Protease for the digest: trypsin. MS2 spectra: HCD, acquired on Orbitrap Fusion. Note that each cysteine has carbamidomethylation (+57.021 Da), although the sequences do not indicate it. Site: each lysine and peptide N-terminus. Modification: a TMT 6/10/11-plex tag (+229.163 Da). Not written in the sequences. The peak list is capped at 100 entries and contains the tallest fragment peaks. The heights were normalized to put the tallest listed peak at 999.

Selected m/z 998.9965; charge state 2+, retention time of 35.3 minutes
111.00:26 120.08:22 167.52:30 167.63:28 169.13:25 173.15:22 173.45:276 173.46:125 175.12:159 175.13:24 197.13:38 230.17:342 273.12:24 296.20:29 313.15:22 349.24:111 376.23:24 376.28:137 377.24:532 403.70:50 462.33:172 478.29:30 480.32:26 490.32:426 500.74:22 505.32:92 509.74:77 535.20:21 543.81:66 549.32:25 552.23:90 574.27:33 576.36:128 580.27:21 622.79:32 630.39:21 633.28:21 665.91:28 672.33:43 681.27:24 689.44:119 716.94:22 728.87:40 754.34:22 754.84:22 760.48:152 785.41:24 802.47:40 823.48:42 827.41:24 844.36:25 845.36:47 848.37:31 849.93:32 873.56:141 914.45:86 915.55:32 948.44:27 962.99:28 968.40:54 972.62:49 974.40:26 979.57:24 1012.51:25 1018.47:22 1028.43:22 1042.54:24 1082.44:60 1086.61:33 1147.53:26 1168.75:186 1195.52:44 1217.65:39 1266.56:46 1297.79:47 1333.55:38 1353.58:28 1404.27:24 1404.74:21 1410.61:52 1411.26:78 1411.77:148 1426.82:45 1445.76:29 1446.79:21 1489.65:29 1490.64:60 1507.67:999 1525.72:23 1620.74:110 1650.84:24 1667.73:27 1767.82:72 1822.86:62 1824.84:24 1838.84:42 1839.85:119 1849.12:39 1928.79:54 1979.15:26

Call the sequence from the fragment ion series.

The precursor at m/z 998.9965, charge 2+, has a neutral mass of 1995.978 Da.

y-ion series, C-terminus onward, starting at 19.018 (water plus a proton):
y1 175.12: +156.10 = R
y? 552.23: +377.11 = residues left unassigned
y? 681.27: +129.04 = E
y? 968.40: +287.13 = a gap that fits M + R, or T + W (order open)
y? 1082.44: +114.04 = N
y? 1195.52: +113.08 = L/I
y? 1266.56: +71.04 = A
y? 1353.58: +87.02 = S
y? 1410.61: +57.03 = G
y? 1507.67: +97.06 = P
y? 1620.74: +113.07 = L/I
Taking the last y ion from MH+ leaves 376.25 = F with the terminal +229.16

b ladder, starting at 1.007 for a proton, read from the N-terminus:
b1 377.24: +376.23 = F with the terminal +229.16
b2 490.32: +113.08 = L/I
b? 802.47: +312.15 = residues left unassigned
b? 915.55: +113.08 = L/I
b? 1086.61: +171.06 = a gap that fits G + N (order open)
b? 1217.65: +131.04 = M
b? 1445.76: +228.11 = a gap that fits D + L/I, or E + V, or M + P (order open)
b? 1822.86: +377.10 = residues left unassigned
What is left from the last b ion to MH+ less water: 156.12 = R

Between the cleavages of b 1086.61 and y 968.40, by the precursor mass: 57.02 = G
Between the cleavages of b 1217.65 and y 681.27, by the precursor mass: 99.07 = V

Partial sequence: FLPGSALNGMVE[377.10]R. Any L could be I.

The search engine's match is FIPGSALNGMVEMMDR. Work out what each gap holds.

The gap of 377.10 is MMD, calculated 377.108.
The peptide's calculated mass is 1995.978 Da.

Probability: 0.99
Assignments:
ion	m/z
imm. F	120.08
y1	175.12
cleaved tag	230.17
y2-NH3	273.12
PGSA internal	313.15
a1	349.24
b1	377.24
a2	462.33
b2	490.32
y4-NH3	535.20
y4	552.23
y5	681.27
y14++	754.34
y14++ 13C	754.84
b6	802.47
b7	915.55
y8	968.40
y9	1082.44
b9	1086.61
y10	1195.52
b10	1217.65
y11	1266.56
y12	1353.58
y13	1410.61
b12	1445.76
y14-H2O	1489.65
y14-NH3	1490.64
y14	1507.67
y15	1620.74
b15	1822.86